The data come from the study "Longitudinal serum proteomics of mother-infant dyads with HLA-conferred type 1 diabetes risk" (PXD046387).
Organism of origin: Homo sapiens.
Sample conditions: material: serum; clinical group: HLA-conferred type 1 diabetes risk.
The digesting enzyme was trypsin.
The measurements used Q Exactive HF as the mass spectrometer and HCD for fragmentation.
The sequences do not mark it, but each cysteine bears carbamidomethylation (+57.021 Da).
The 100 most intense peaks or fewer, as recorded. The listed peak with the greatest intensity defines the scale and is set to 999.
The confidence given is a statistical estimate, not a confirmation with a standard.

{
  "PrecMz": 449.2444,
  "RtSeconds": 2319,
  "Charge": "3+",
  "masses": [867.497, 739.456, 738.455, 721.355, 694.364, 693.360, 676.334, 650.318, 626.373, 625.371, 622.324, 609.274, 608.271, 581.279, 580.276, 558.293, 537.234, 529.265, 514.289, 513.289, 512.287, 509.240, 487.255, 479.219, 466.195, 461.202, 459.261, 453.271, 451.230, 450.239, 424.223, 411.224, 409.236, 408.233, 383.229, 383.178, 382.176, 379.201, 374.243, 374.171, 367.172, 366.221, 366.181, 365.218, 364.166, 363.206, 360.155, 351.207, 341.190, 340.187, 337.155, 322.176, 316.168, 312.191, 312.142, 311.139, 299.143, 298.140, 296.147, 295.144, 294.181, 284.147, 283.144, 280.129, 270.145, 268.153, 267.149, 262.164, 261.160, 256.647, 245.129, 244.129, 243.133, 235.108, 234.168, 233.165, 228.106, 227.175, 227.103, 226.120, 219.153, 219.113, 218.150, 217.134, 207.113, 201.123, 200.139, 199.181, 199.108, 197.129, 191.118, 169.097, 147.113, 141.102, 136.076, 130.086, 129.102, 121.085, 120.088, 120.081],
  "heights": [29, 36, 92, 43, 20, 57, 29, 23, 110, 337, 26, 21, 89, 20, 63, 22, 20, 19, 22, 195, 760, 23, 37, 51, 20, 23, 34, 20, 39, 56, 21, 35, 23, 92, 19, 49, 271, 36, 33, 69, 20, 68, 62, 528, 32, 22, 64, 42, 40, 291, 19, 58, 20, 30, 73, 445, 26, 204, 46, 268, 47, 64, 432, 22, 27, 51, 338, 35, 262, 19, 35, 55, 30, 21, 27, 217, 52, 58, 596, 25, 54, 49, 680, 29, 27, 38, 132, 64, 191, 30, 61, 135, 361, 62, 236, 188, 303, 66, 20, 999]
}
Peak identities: 147.113 y1, 218.150 y2, 365.218 y3, 512.287 y4, 256.647 y4++, 625.371 y5, 738.455 y6, 867.497 y7, 311.139 b2, 382.176 b3, 608.271 b5, 721.355 b6, 129.102 y1-H2O, 130.086 y1-NH3, 200.139 y2-H2O, 201.123 y2-NH3, 364.166 b3-H2O, 283.144 a2, 580.276 a5, 693.360 a6, 141.102 AP-CO internal, 169.097 AP internal, 191.118 FA-CO internal, 199.108 PE-CO internal, 199.181 LL-CO internal, 207.113 YA-CO internal, 219.113 FA internal, 227.103 PE internal, 227.175 LL internal, 233.165 LF-CO internal, 235.108 YA internal, 243.133 EL internal, 261.160 LF internal, 267.149 FF-CO internal, 280.129 APE-H2O internal, 295.144 FF internal, 298.140 APE internal, 322.176 PEL-H2O internal, 340.187 PEL internal, 366.181 FFA internal, 374.243 LLF internal, 411.224 APEL internal, 453.271 PELL internal, 461.202 YAPE internal, 120.081 imm F, 136.076 imm Y, 121.085 imm F 13C, 219.153 y2 13C, 228.106 PE internal 13C, 234.168 LF-CO internal 13C, 262.164 LF internal 13C, 268.153 FF-CO internal 13C, 284.147 a2 13C, 296.147 FF internal 13C, 299.143 APE internal 13C, 312.142 b2 13C, 341.190 PEL internal 13C, 366.221 y3 13C, 383.178 b3 13C, 513.289 y4 13C, 514.289 y4 13C2, 581.279 a5 13C, 609.274 b5 13C, 626.373 y5 13C, 694.364 a6 13C, 739.456 y6 13C
Peptide: FYAPELLFFAK, 99%
Elemental formula: C70H96N12O15
Precursor mass error: -0.3 ppm
Intensity explained: 90%
Cleavages seen: 9 of 10
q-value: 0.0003
Measured neutral mass: 1344.711 Da
Specificity: one end was not made by the enzyme
Order not fixed by the main ion series: F1-Y2